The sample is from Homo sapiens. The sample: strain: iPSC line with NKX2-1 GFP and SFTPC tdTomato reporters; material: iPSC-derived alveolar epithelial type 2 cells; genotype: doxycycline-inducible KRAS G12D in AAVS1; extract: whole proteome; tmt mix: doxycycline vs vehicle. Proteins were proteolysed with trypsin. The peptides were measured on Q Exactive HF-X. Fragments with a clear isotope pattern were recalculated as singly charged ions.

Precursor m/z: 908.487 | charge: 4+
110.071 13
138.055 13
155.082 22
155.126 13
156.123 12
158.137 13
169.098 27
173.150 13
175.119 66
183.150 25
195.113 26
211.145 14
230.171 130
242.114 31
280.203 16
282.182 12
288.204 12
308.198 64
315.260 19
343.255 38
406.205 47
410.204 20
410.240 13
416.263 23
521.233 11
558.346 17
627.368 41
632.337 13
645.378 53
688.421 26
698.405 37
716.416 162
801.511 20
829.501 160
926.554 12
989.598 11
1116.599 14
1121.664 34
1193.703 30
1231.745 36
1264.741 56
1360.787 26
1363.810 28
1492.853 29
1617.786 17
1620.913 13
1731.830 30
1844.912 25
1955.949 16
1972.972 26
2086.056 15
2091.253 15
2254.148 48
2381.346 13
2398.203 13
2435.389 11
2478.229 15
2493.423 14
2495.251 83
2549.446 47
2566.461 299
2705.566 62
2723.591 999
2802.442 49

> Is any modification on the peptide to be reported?
Yes (a TMT 6/10/11-plex tag on the N-terminus and a TMT 6/10/11-plex tag on K25).

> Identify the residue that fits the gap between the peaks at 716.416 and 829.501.
The observed gap, 113.085, agrees with the residue mass of leucine or isoleucine (L/I), 113.084.

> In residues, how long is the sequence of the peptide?
Its length is 30 residues.

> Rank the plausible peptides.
{"[+229.1629]-ISQSALPPLPGSPAIQINGEWETHK[+229.1629]DSSGR": "99%"}

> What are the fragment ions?
110.071: Imm-H
175.119: y1
230.171: intact tag
242.114: PGS internal
282.182: ALP internal
308.198: LPP internal
315.260: a1
343.255: b1
406.205: y4
410.204: PGSPA internal
410.240: PAIQ internal
521.233: y5
558.346: b3
627.368: b4-H2O
645.378: b4
688.421: a5
698.405: b5-H2O
716.416: b5
801.511: a6
829.501: b6
926.554: b7
1116.599: y8
1617.786: y12
1731.830: y13
1844.912: y14
1955.949: y15-NH3
1972.972: y15
2086.056: y16
2254.148: y18
2398.203: y20
2478.229: y21-NH3
2495.251: y21
2802.442: y24

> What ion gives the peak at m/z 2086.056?
m/z 2086.056 is identified as y16, representing the last 16 residues (IQINGEWETHKDSSGR), charge 1+.

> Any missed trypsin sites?
1 skipped, after K25.

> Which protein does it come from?
Rho GTPase-activating protein 12 (ARHGAP12, Q8IWW6), residues 251 to 280.

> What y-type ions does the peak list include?
y1, y4, y5, y8, y12, y13, y14, y15, y16, y18, y20, y21 and y24.